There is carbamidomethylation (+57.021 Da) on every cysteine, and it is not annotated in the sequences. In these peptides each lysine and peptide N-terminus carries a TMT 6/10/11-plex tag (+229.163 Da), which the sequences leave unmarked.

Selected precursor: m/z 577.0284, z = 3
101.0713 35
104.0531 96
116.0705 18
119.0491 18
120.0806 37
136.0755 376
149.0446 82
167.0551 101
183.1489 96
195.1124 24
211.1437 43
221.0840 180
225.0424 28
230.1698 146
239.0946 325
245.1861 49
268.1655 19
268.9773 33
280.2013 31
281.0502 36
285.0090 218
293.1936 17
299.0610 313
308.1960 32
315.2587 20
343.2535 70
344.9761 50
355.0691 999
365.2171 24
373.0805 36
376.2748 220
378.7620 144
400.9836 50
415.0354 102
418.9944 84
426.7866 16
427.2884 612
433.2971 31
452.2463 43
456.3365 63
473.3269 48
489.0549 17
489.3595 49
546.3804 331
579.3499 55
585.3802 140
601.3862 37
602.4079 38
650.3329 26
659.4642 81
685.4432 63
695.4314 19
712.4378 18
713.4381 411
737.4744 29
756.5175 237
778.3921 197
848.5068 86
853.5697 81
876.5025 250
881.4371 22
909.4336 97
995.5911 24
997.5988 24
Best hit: ILEQYPPIGIK 99%
Calculated monoisotopic mass: 1728.0591 Da | Mass error: +2.4 ppm | Matched intensity: 51% | Bonds covered: 10 of 10 | Species: Oceanidesulfovibrio marinus | Order taken from the database: none
Annotated peaks:
376.27 → y1
489.36 → y2
245.19 → y2^2+
546.38 → y3
659.46 → y4
756.52 → y5
378.76 → y5^2+
853.57 → y6
427.29 → y6^2+
343.25 → b1
456.34 → b2
585.38 → b3
713.44 → b4
876.50 → b5
695.43 → b4-H2O
315.26 → a1
685.44 → a4
848.51 → a5
183.15 → internal-PI-CO
195.11 → internal-PP
211.14 → internal-PI
268.17 → internal-PIG
308.20 → internal-PPI
365.22 → internal-PPIG
101.07 → imm Q
136.08 → imm Y
230.17 → cleaved tag

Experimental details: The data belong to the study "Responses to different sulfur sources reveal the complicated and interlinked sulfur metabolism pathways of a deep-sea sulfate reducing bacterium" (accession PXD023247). Species sampled: Oceanidesulfovibrio marinus. Experimental condition: run type: fraction series; strain: CS1; material: cells. Cleaved with trypsin. Recorded with HCD fragmentation (instrument: Q Exactive Plus).